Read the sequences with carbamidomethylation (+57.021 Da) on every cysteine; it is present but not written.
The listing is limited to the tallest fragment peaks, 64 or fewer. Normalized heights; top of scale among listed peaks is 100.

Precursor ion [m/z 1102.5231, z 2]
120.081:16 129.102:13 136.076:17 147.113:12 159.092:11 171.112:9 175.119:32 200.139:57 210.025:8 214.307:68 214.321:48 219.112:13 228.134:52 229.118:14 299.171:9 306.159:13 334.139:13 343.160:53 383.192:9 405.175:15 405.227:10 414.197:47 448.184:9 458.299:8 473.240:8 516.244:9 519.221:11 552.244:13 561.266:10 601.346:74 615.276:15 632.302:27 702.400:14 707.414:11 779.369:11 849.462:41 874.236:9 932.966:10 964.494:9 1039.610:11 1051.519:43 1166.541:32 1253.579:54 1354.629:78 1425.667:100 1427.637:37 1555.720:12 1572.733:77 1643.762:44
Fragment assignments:
ion	m/z
immonium F	120.081
y1	175.119
a2	200.139
AF internal	219.112
b2	228.134
ID internal	229.118
y2	306.159
DAF internal	334.139
b3	343.160
DAFA internal	405.175
y3	405.227
b4	414.197
b5	561.266
y5	601.346
b6-NH3	615.276
b6	632.302
y6	702.400
b7	779.369
y7	849.462
y8	964.494
y9	1051.519
y10	1166.541
y11	1253.579
y12	1354.629
y13	1425.667
y14	1572.733
y15	1643.762
Sequence: NIDAFAFATSDSDFTPVVMR [confident, 99%]
Chemical formula: C98H146N24O32S; Monoisotopic mass: 2203.0256 Da; Bond coverage: 17 of 19; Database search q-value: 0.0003; Neutral mass: 2203.032 Da

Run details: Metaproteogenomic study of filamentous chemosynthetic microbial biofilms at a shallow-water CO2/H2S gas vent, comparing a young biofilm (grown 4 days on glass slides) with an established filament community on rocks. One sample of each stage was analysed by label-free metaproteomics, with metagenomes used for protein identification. Recorded for this sample: organism: microbial mat metagenome (Epsilon- and Gammaproteobacteria); material: filamentous microbial biofilm; setting: shallow-water marine gas vent, about 3 m depth; extract: total protein, Laemmli buffer and urea, in-gel trypsin digest; method: label-free nanoLC-MS/MS, C18, Q Exactive HF, data-dependent acquisition. Peptides were generated by digestion with trypsin.